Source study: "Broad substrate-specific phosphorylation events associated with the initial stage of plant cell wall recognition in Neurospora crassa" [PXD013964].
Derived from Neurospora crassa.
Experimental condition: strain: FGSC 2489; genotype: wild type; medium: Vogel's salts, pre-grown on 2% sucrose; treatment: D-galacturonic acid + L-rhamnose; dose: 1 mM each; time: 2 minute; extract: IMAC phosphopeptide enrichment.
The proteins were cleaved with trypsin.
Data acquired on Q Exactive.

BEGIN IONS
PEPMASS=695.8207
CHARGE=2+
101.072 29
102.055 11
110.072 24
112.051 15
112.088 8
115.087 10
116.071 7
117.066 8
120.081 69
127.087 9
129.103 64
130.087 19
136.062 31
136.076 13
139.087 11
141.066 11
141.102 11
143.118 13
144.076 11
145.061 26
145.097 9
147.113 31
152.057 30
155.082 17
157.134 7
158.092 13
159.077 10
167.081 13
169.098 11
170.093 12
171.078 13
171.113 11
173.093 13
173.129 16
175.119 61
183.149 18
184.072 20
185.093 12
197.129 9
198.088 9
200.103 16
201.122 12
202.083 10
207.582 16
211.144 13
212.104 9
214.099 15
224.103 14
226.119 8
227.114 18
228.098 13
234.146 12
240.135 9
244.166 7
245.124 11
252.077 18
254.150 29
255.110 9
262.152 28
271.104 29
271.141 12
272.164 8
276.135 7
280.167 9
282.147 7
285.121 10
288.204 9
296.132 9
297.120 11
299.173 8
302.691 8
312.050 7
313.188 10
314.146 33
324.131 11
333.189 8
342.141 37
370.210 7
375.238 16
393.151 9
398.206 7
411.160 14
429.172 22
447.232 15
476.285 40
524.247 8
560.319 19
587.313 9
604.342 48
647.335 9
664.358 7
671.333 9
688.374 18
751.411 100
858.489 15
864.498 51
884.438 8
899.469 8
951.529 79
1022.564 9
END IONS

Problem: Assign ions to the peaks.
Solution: 175.119 is y1 +R, 262.152 is y2 +S, 375.238 is y3 +L, 476.285 is y4 +T, 604.342 is y5 +Q, 751.411 is y6 +F, 864.498 is y7 +L, 951.529 is y8 +S, 1022.564 is y9 +A, 145.061 is b2 +SG, 202.083 is b3 +G, 158.092 is y1-17, 245.124 is y2-17, 587.313 is y5-17, 184.072 is b3-18, 271.104 is b4-98, 342.141 is b5-98, 429.172 is b6-98, 117.066 is a2, 254.150 is internal ASL-18, 272.164 is internal ASL, 101.072 is imm(Q), 112.088 is imm(R-17), 120.081 is imm(F)

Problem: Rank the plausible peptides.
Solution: {"SGGS[Phospho]ASLFQTLSR": 0.95}